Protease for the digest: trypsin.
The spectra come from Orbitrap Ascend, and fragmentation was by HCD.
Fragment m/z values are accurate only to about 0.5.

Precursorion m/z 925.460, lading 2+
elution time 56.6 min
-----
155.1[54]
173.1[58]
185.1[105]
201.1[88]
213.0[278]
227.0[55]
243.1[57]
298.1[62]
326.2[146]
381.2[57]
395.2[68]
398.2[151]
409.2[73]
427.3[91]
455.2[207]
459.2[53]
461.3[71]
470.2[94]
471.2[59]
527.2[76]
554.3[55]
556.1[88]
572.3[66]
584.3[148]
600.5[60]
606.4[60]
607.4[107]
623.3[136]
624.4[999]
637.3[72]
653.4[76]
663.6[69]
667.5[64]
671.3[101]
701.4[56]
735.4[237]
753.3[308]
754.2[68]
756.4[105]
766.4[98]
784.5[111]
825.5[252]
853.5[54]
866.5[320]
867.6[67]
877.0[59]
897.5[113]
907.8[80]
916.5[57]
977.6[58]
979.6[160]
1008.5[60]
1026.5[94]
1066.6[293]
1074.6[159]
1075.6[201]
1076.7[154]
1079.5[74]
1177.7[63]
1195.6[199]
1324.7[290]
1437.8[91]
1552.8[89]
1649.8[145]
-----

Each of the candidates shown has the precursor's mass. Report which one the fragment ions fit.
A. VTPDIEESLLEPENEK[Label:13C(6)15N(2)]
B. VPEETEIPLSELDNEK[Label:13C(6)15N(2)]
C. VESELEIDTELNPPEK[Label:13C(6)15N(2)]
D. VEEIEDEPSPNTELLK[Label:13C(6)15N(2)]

A, which is VTPDIEESLLEPENEK[Label:13C(6)15N(2)]. The counts of b and y ions that match are 17 for A, 7 for B, 2 for C and 5 for D.

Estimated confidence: 99%
Peak annotations:
- y1, 155.1
- a2, 173.1
- b2, 201.1
- b3, 298.1
- y3-NH3, 381.2
- b4-H2O, 395.2
- y3, 398.2
- y4, 527.2
- y5-H2O, 606.4
- y5-NH3, 607.4
- y5, 624.4
- b6-H2O, 637.3
- y6-H2O, 735.4
- y6, 753.3
- y6 isotope, 754.2
- a7, 756.4
- b7-H2O, 766.4
- b7, 784.5
- y14^2+, 825.5
- b8-H2O, 853.5
- y7, 866.5
- y7 isotope, 867.6
- p-H2O^2+, 916.5
- y8, 979.6
- y9, 1066.6
- b10-H2O, 1079.5
- y10-H2O, 1177.7
- y10, 1195.6
- y11, 1324.7
- y12, 1437.8
- y13, 1552.8
- y14, 1649.8